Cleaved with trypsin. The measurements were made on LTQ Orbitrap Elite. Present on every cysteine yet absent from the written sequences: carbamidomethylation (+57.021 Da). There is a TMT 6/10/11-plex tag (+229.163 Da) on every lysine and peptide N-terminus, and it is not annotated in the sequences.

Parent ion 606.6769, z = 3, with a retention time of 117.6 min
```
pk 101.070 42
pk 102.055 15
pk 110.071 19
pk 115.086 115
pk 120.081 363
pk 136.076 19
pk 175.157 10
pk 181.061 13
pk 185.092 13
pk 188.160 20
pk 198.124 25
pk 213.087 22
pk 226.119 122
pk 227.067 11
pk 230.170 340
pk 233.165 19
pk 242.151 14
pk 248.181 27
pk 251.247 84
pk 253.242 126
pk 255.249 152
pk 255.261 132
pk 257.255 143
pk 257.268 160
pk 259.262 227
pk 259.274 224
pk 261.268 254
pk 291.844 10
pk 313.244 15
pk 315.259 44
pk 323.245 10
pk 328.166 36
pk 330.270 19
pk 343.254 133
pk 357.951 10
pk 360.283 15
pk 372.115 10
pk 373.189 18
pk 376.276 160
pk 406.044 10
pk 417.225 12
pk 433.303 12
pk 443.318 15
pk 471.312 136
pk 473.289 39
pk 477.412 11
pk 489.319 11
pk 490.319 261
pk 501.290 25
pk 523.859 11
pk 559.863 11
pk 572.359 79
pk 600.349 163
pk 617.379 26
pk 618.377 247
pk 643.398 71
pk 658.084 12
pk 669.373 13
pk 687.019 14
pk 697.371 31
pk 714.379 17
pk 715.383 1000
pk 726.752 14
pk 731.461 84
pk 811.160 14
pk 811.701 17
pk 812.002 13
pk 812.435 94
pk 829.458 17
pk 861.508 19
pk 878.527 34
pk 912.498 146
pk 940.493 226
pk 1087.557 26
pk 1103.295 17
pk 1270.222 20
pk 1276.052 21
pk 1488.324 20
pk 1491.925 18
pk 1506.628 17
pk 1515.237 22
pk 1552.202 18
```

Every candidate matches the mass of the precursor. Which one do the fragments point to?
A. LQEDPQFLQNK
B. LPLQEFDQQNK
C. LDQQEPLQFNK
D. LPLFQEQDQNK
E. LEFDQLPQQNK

Answer: A

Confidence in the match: 99%
Identified fragments: 376.276 y1 +K | 490.319 y2 +N | 618.377 y3 +Q | 731.461 y4 +L | 878.527 y5 +F | 343.254 b1 +L | 471.312 b2 +Q | 600.349 b3 +E | 715.383 b4 +D | 812.435 b5 +P | 940.493 b6 +Q | 1087.557 b7 +F | 473.289 y2-NH3 | 861.508 y5-NH3 | 697.371 b4-H2O | 315.259 a1 | 443.318 a2 | 572.359 a3 | 912.498 a6 | 185.092 internal DP-CO | 198.124 internal PQ-CO | 213.087 internal DP | 226.119 internal PQ | 242.151 internal LQ | 373.189 internal PQF | 101.070 immonium Q | 102.055 immonium E | 120.081 immonium F | 230.170 cleaved tag